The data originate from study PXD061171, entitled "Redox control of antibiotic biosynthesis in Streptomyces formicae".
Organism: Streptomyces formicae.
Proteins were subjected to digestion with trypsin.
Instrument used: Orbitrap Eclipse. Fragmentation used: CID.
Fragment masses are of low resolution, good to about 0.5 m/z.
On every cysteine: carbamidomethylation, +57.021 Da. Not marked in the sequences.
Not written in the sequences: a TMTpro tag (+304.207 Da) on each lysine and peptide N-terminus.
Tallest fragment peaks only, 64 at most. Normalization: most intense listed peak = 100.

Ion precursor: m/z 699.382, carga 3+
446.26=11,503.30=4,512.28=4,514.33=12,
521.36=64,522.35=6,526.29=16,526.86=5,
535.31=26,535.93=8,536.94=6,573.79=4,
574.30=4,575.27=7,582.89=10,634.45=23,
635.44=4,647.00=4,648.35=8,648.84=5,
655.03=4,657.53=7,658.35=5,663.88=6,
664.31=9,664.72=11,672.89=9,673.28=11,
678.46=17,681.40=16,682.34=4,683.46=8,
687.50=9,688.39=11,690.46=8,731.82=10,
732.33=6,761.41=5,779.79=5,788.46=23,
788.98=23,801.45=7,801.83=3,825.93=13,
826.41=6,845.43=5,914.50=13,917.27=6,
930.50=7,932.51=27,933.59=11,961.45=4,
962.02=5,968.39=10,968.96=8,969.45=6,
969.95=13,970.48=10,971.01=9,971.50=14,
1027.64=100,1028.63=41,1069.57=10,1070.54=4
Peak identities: 446.26: y4, 688.39: y6 +LE, 801.45: y7 +I, 930.50: y8 +E, 1027.64: y9 +P, 514.33: y9++, 582.89: y10++ +H, 655.03: y12++ +GS, 683.46: y13++ +G, 731.82: y14++ +P, 521.36: b2 +TD, 634.45: b3 +L, 845.43: b6 +PGG, 932.51: b7 +S, 1069.57: b8 +H, 535.31: b8++, 648.35: b10++ +PE, 761.41: b12++ +IL, 825.93: b13++ +E, 503.30: b2-H2O, 914.50: b7-H2O, 526.29: b8-H2O++ or y15+++, 788.46: b5 or y15++, 522.35: b2 13C, 635.44: b3 13C, 933.59: b7 13C, 1028.63: y9 13C, 1070.54: b8 13C
What it could be:
1. TDLPGGSHPEILESLAR [0.99]
Modified residues: only the fixed ones; Chemical formula: C85[13C]7H151N23[15N]2O30; Monoisotopic mass: 2095.1234 Da; Matched intensity: 63%; Bond coverage: 12 of 16; Protein match: Hydroxyacylglutathione hydrolase (KY5_1294c, A0A291Q3Y2); Residues: 171-187; Organism: Streptomyces formicae; Neutral mass: 2095.124 Da; Order not fixed by the main ion series: T1-D2, S14-R17